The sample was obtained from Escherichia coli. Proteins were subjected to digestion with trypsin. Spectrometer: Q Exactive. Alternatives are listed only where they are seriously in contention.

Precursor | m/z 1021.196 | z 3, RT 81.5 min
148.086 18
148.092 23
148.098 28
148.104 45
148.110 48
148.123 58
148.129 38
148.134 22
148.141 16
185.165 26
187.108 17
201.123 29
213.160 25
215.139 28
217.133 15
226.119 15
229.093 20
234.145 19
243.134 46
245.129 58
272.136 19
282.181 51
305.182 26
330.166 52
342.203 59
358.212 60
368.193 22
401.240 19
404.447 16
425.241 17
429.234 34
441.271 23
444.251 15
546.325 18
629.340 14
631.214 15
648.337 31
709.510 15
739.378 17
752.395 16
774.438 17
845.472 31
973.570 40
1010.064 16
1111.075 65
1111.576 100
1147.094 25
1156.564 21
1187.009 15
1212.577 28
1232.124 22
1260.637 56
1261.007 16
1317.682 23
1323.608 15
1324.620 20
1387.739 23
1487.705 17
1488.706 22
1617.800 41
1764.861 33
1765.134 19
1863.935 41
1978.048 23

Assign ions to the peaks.
234.145 -> y2 | 305.182 -> y3 | 546.325 -> y6 | 774.438 -> y8 | 845.472 -> y9 | 973.570 -> y10 | 1387.739 -> y14 | 1617.800 -> y16 | 1764.861 -> y17 | 1863.935 -> y18 | 1111.075 -> y21^2 | 1232.124 -> y24^2 | 1260.637 -> y25^2 | 187.108 -> b2 | 429.234 -> b4 | 401.240 -> y4-17 | 201.123 -> y4-17^2 | 282.181 -> b3-18 | 752.395 -> b8-18 | 229.093 -> int(GGN) | 330.166 -> int(SLE) | 358.212 -> int(PFI) | 1111.576 -> y21^2+i

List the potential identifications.
VSLELGGNAPFIVFDDADLDKAVEGALASK
Confidence: 99%

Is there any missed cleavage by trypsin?
It contains 1, located after K21.

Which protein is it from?
Succinate-semialdehyde dehydrogenase [NADP(+)] GabD (gabD, P25526), residues 252 to 281.